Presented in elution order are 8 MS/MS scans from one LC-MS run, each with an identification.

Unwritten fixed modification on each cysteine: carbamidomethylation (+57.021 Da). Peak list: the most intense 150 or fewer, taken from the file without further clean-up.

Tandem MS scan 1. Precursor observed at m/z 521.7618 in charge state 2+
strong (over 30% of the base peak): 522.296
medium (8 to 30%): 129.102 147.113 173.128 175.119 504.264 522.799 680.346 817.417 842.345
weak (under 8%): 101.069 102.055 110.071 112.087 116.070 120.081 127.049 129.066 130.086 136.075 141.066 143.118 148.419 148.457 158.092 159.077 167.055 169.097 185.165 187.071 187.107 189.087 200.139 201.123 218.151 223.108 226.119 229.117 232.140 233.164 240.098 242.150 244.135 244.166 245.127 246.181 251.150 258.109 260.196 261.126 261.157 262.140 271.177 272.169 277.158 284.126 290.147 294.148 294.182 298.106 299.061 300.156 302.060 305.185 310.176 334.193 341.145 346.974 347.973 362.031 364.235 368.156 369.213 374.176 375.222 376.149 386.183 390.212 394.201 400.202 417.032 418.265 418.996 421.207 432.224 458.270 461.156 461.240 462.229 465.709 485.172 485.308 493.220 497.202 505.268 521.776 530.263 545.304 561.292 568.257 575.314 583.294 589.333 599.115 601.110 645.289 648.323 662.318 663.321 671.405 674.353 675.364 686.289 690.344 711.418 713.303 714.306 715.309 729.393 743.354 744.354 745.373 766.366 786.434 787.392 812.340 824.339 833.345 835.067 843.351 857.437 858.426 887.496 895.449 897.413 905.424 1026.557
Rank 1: [-17.0265]-QQQEQLSAK
Probability: 90%
Molecular formula: C43H71N13O17; Precursor mass error: -0.0 ppm; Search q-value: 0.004; Residues whose order the peaks leave open: Q1-Q2
Ions assigned:
147.11: y1+
218.15: y2+
305.19: y3+
418.27: y4+
675.36: y6+
240.10: b2+
368.16: b3+
497.20: b4+
129.10: y1-H2O+
130.09: y1-NH3+
200.14: y2-H2O+
201.12: y2-NH3+
102.06: E immonium

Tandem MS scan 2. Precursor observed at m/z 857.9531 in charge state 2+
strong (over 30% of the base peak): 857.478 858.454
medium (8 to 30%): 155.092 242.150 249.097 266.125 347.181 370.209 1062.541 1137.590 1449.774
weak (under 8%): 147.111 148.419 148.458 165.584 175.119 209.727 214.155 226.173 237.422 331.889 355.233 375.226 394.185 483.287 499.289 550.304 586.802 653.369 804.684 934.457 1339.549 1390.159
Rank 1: HQVNVLQNEHQQLK
Probability: 90%
Molecular formula: C73H119N25O23; Precursor mass error: +0.3 ppm; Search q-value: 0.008; Residues whose order the peaks leave open: H1-Q2, V3-V5, L6-E9, H10-L13
Ions assigned:
147.11: y1+
653.37: y5+
1137.59: y9+
1449.77: y12+
266.13: b2+
1062.54: b9+
499.29: y4-NH3+
249.10: b2-NH3+
347.18: b3-H2O+
214.16: int. LQ-CO
242.15: int. LQ
370.21: int. QQL
394.19: int. HQQ

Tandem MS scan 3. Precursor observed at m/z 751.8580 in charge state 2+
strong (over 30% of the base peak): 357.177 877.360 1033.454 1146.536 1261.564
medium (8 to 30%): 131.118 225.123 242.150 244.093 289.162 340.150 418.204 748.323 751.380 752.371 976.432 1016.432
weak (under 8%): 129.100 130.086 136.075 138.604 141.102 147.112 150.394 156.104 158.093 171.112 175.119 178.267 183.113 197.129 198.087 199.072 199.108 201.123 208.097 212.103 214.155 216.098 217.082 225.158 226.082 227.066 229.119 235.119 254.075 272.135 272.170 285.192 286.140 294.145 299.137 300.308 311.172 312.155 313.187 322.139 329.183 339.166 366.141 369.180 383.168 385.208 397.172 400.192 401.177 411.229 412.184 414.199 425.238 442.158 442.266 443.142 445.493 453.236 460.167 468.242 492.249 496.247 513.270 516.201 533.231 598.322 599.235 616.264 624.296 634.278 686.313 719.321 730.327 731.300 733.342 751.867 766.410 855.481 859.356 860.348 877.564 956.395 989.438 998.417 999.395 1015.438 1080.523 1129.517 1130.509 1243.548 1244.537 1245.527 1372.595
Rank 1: LQDIGVENTDENR
Probability: 99%
Molecular formula: C60H99N19O26; Precursor mass error: +0.4 ppm; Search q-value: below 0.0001; Residues whose order the peaks leave open: L1-Q2
Ions assigned:
175.12: y1+
289.16: y2+
418.20: y3+
533.23: y4+
634.28: y5+
748.32: y6+
877.36: y7+
976.43: y8+
1033.45: y9+
1146.54: y10+
1261.56: y11+
242.15: b2+
357.18: b3+
158.09: y1-NH3+
272.14: y2-NH3+
400.19: y3-H2O+
401.18: y3-NH3+
516.20: y4-NH3+
616.26: y5-H2O+
731.30: y6-NH3+
859.36: y7-H2O+
1015.44: y9-H2O+
1016.43: y9-NH3+
1129.52: y10-NH3+
1243.55: y11-H2O+
1244.54: y11-NH3+
1372.60: y12-NH3+
686.31: y12-H2O++
225.12: b2-NH3+
339.17: b3-H2O+
340.15: b3-NH3+
453.24: b4-NH3+
214.16: a2+
329.18: a3+
171.11: int. IG
198.09: int. NT-H2O
199.07: int. TD-H2O
201.12: int. DI-CO
216.10: int. NT
217.08: int. TD
229.12: int. DI
244.09: int. QD
286.14: int. DIG
385.21: int. DIGV
414.20: int. QDIG
460.17: int. ENTD

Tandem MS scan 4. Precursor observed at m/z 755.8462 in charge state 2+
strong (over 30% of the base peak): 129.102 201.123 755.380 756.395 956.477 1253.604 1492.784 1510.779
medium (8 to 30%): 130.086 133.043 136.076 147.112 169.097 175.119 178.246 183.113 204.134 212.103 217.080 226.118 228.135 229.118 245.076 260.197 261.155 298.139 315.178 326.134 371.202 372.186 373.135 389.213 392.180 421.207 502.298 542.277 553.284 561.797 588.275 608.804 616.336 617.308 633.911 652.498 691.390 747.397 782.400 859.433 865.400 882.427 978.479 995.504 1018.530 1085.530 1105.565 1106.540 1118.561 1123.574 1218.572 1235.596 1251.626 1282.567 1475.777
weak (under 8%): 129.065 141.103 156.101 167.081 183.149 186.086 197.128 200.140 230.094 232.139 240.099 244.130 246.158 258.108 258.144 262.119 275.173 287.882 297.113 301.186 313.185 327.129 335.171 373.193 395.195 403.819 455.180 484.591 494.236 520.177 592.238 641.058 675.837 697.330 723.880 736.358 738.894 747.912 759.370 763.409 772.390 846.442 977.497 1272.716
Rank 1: EVDEQM[+15.9949]FNIQNK
Probability: 99%
Molecular formula: C63H99N17O24S; Precursor mass error: +0.6 ppm; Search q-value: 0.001; Residues whose order the peaks leave open: E1-V2, D3-M6
Ions assigned:
147.11: y1+
261.16: y2+
389.21: y3+
502.30: y4+
616.34: y5+
763.41: y6+
1282.57: y10+
229.12: b2+
129.10: y1-H2O+
130.09: y1-NH3+
244.13: y2-NH3+
371.20: y3-H2O+
372.19: y3-NH3+
846.44: y7-CH4SO+
1218.57: y10-CH4SO+
326.13: b3-H2O+
455.18: b4-H2O+
201.12: a2+
373.19: y3-NH3+ isotope

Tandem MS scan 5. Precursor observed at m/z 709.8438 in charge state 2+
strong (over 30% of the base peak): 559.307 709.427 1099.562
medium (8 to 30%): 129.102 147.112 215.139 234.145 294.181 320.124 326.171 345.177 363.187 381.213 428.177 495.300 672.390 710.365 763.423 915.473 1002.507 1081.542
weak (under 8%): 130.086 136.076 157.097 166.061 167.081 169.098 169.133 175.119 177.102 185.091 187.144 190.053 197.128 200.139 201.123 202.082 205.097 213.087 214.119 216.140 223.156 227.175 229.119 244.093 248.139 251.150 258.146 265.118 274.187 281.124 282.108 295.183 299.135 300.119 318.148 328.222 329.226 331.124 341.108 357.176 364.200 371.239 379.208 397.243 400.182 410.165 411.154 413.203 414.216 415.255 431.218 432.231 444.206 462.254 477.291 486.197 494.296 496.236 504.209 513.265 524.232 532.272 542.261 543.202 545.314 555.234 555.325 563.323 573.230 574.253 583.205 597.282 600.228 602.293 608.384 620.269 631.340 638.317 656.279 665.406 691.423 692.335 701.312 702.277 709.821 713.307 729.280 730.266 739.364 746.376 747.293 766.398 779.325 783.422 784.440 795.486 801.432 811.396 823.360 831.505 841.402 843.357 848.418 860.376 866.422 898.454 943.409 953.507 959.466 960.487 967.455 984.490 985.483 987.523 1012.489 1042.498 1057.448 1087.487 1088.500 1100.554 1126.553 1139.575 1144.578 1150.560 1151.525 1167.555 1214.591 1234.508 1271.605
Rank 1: FGDPSNEIPVESK
Probability: 99%
Molecular formula: C62H95N15O23; Precursor mass error: +0.4 ppm; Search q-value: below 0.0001; Residues whose order the peaks leave open: none
Ions assigned:
147.11: y1+
234.15: y2+
363.19: y3+
462.25: y4+
559.31: y5+
672.39: y6+
801.43: y7+
915.47: y8+
1002.51: y9+
1099.56: y10+
1214.59: y11+
1271.61: y12+
205.10: b2+
320.12: b3+
504.21: b5+
747.29: b7+
860.38: b8+
129.10: y1-H2O+
130.09: y1-NH3+
345.18: y3-H2O+
783.42: y7-H2O+
898.45: y8-NH3+
984.49: y9-H2O+
1081.54: y10-H2O+
486.20: b5-H2O+
729.28: b7-H2O+
730.27: b7-NH3+
843.36: b8-NH3+
177.10: a2+
157.10: int. PS-CO
167.08: int. PS-H2O
169.13: int. PV-CO
185.09: int. PS
197.13: int. PV
201.12: int. VE-CO
202.08: int. SN
213.09: int. DP
229.12: int. VE
244.09: int. NE
281.12: int. PSN-H2O
282.11: int. DPS-H2O
299.14: int. PSN
300.12: int. DPS
326.17: int. PVE
331.12: int. SNE
357.18: int. NEI
413.20: int. PVES
428.18: int. PSNE
444.21: int. SNEI
638.32: int. PSNEIP

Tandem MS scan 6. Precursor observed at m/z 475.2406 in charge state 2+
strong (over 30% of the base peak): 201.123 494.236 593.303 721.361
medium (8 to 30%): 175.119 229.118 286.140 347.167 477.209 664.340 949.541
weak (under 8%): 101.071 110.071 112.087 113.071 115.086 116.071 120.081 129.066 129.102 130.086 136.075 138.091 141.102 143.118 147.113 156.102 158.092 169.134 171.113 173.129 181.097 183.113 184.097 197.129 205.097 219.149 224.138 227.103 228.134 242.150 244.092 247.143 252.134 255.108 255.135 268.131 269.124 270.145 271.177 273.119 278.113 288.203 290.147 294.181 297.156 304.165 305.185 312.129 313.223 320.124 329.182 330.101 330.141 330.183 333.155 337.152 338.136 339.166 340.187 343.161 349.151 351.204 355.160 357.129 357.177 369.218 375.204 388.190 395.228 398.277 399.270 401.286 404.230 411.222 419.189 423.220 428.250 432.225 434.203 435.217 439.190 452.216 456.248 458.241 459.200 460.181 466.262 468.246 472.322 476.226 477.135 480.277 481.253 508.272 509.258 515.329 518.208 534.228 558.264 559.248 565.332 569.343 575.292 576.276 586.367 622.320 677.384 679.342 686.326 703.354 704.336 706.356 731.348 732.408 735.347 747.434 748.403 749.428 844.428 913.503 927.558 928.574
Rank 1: DLGAVFGDR
Probability: 99%
Molecular formula: C41H64N12O14; Precursor mass error: +0.2 ppm; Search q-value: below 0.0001; Residues whose order the peaks leave open: D1-L2
Ions assigned:
175.12: y1+
290.15: y2+
347.17: y3+
494.24: y4+
593.30: y5+
297.16: y5++
664.34: y6+
721.36: y7+
229.12: b2+
286.14: b3+
357.18: b4+
456.25: b5+
158.09: y1-NH3+
273.12: y2-NH3+
330.14: y3-NH3+
476.23: y4-H2O+
477.21: y4-NH3+
575.29: y5-H2O+
576.28: y5-NH3+
703.35: y7-H2O+
704.34: y7-NH3+
268.13: b3-H2O+
339.17: b4-H2O+
201.12: a2+
329.18: a4+
428.25: a5+
101.07: int. GA-CO
129.07: int. GA
143.12: int. LG-CO
171.11: int. LG
205.10: int. FG
219.15: int. VF-CO
228.13: int. GAV
242.15: int. LGA
247.14: int. VF
304.17: int. VFG
320.12: int. FGD
375.20: int. GAVF
112.09: R-NH3 immonium
120.08: F immonium
330.18: a4+ isotope

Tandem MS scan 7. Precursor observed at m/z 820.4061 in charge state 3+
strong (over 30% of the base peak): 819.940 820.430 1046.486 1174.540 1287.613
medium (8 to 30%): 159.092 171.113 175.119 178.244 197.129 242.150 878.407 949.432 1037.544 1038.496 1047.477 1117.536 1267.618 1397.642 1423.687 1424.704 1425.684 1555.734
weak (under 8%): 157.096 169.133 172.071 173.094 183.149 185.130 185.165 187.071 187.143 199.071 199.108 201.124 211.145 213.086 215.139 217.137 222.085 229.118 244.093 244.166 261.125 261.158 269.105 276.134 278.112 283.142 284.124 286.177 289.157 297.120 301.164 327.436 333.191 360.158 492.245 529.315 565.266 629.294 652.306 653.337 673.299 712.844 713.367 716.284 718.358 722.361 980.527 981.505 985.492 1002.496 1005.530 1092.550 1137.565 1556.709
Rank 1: GLEGYTLAVMHIGAPACGMNAAVR
Probability: 90%
Molecular formula: C105H171N31O31S3; Precursor mass error: +1.8 ppm; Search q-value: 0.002; Residues whose order the peaks leave open: G1-L2, E3-V9, G18-V23
Ions assigned:
175.12: y1+
718.36: y7+
878.41: y8+
949.43: y9+
1046.49: y10+
1117.54: y11+
1174.54: y12+
1287.61: y13+
712.84: y14++
1555.73: y15+
171.11: b2+
242.15: int. IGA
286.18: int. TLA

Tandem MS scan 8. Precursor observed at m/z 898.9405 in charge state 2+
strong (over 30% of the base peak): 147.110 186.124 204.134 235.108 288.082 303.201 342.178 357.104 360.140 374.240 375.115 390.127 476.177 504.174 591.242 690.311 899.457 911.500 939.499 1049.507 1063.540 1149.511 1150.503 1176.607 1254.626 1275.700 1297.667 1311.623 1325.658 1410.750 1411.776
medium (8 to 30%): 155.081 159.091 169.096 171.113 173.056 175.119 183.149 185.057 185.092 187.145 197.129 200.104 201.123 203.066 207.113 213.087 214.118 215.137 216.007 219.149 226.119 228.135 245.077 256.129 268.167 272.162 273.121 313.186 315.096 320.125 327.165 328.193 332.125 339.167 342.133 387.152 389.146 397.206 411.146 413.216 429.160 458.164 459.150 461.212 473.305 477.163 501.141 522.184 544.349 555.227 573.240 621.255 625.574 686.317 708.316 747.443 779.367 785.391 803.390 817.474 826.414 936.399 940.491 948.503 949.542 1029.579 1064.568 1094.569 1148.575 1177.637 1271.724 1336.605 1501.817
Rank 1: DGDSFVLDMATTAVAVGK
Probability: 99%
Molecular formula: C77H125N19O28S; Precursor mass error: +0.1 ppm; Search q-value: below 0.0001; Residues whose order the peaks leave open: D1-G2, A10-T12
Ions assigned:
147.11: y1+
204.13: y2+
303.20: y3+
374.24: y4+
473.31: y5+
544.35: y6+
817.47: y9+
948.50: y10+
1063.54: y11+
1176.61: y12+
1275.70: y13+
173.06: b2+
288.08: b3+
375.12: b4+
522.18: b5+
621.26: b6+
186.12: y2-H2O+
357.10: b4-H2O+
504.17: b5-H2O+
228.14: int. AVG
272.16: int. TAV

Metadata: Experimental condition: organism: Cuerna striata; material: spermatostyles (pooled from several males); extract: SDS-PAGE gel slice, in-gel tryptic digest; fraction: gel slice 2. Proteolysis was carried out with trypsin. Data acquired on Orbitrap Fusion Lumos.